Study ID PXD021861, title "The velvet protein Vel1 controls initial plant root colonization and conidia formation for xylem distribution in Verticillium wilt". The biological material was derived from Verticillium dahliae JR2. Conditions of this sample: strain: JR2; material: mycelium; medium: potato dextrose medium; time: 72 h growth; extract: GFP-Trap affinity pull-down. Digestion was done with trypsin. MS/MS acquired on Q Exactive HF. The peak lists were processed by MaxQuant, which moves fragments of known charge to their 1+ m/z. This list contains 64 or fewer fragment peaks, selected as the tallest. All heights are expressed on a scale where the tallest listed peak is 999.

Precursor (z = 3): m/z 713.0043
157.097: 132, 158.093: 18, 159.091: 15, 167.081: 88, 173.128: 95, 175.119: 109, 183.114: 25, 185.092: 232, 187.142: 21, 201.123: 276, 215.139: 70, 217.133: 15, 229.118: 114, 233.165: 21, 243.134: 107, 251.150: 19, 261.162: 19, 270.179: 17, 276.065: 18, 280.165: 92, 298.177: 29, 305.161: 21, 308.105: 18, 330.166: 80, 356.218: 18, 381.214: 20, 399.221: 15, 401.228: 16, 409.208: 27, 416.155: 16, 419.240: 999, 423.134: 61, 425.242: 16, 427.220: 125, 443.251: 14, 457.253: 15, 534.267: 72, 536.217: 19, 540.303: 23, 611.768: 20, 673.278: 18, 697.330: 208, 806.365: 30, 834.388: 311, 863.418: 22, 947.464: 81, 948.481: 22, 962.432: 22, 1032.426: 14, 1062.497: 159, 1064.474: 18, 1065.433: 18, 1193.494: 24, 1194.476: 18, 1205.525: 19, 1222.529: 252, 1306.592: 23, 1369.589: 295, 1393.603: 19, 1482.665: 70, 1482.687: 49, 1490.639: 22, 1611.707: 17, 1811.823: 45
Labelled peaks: 419.240 [y3]; 834.388 [y6]; 1369.589 [y10]; 201.123 [a2]; 1222.529 [y9]; 185.092 [int. PS]; 697.330 [y5]; 1062.497 [y8]; 157.097 [int. PS-CO]; 427.220 [int. EPSI]; 229.118 [b2]; 175.119 [y1]; 243.134 [int. IE]; 167.081 [int. PS-H2O]; 947.464 [y7]; 330.166 [int. SIE]; 534.267 [y4]; 215.139 [int. IE-CO]; 423.134 [int. FC[+57.0215]D]; 1482.687 [y11]; 1811.823 [y14]; 806.365 [y12++]; 298.177 [a3]; 540.303 [int. PSIEL]; 305.161 [y2-NH3]; 611.768 [y9++]; 251.150 [int. IH]; 536.217 [int. LFC[+57.0215]D]; 308.105 [int. FC[+57.0215]]; 276.065 [int. C[+57.0215]D]; 158.093 [y1-NH3]; 356.218 [int. IEL]; 401.228 [y3-H2O]; 416.155 [int. HYD]; 443.251 [int. SIEL]
Interpretation: VEPSIELFC[+57.0215]DIHYDPFR (confidence 0.99)
Modified residues: carbamidomethylation on C9; Calculated monoisotopic mass: 2135.9986 Da; Precursor mass error: -3.5 ppm; Explained intensity: 85%; Backbone bonds with an ion: 13 of 16; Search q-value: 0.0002; Order taken from the database: V1-E2, S4-I5, P15-F16